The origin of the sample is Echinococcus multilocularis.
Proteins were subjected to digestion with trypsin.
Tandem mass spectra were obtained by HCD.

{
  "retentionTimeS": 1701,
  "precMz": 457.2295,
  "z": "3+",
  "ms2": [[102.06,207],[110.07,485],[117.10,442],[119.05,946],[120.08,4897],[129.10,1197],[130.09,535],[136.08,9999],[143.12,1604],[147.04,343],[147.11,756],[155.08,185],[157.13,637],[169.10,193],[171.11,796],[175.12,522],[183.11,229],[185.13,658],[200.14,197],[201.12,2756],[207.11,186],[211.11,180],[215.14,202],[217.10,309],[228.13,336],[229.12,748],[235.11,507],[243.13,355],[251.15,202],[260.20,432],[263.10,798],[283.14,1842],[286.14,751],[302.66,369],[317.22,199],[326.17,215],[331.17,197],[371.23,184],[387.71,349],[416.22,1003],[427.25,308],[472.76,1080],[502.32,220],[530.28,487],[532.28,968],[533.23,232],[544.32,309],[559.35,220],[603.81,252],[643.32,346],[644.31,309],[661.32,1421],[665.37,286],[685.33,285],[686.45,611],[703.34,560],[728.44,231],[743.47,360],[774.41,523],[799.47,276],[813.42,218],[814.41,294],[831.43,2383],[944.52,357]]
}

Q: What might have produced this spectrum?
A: {"YFDLGLENRDK": "99%"}

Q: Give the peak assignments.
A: y1 at 147.11, y4 at 532.28, y5 at 661.32, y5²⁺ at 331.17, y6 at 774.41, y6²⁺ at 387.71, y7 at 831.43, y7²⁺ at 416.22, y8 at 944.52, y8²⁺ at 472.76, y9²⁺ at 530.28, y10²⁺ at 603.81, y1-H2O at 129.10, y1-NH3 at 130.09, y5-H2O at 643.32, y5-NH3 at 644.31, y7-H2O at 813.42, y7-NH3 at 814.41, a2 at 283.14, int. LG-CO at 143.12, int. LG at 171.11, int. DL-CO at 201.12, int. LE-CO at 215.14, int. DL at 229.12, int. FD-CO at 235.11, int. LE at 243.13, int. FD at 263.10, int. DLG at 286.14, imm E at 102.06, imm F at 120.08, imm Y at 136.08